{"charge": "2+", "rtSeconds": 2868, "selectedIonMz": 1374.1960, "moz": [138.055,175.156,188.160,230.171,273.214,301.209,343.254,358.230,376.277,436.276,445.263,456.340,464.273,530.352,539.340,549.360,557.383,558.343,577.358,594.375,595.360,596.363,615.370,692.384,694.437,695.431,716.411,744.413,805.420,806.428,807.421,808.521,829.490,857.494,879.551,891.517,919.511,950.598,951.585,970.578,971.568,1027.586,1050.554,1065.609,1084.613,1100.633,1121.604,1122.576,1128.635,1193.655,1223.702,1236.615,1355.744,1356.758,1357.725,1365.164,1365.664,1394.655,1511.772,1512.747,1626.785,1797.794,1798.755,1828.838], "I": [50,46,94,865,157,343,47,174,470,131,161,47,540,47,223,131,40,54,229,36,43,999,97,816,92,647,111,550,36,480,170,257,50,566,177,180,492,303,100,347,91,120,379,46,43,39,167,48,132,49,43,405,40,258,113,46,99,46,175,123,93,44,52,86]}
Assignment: (tmt)-AYIDNLMADGTC(cam)QDAAIVGYK(tmt), 99%
Modifications: a TMT 6/10/11-plex tag on the N-terminus, carbamidomethylation on C12 and a TMT 6/10/11-plex tag on K21 | Formula: C114[13C]8H193N27[15N]2O38S2 | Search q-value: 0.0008 | Protein match: Profilin-1 (PFN1, P07737) | Observed mass: 2746.377 Da | Termini: one end was not made by the enzyme | Stretches of unproven order: G10-Q13
Ions assigned: {"230.171": "cleaved tag", "273.214": "a1", "301.209": "b1", "376.277": "y1", "436.276": "a2", "464.273": "b2", "539.340": "y2", "549.360": "a3", "577.358": "b3", "596.363": "y3", "692.384": "b4", "695.431": "y4", "806.428": "b5", "808.521": "y5", "879.551": "y6", "891.517": "a6", "919.511": "b6", "950.598": "y7", "1050.554": "b7", "1065.609": "y8", "1121.604": "b8", "1236.615": "b9", "1365.664": "parent-NH3++", "1511.772": "y12", "1626.785": "y13", "1797.794": "b14"}

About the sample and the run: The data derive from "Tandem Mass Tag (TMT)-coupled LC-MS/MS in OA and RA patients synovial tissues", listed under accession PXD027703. Source organism: Homo sapiens. Experimental condition: run type: fraction series; material: synovial tissue; mixed groups: rheumatoid arthritis pools and osteoarthritis pools; extract: high pH reversed-phase peptide fraction. The protein sample was treated with trypsin for digestion. Run on Q Exactive, fragmented with HCD.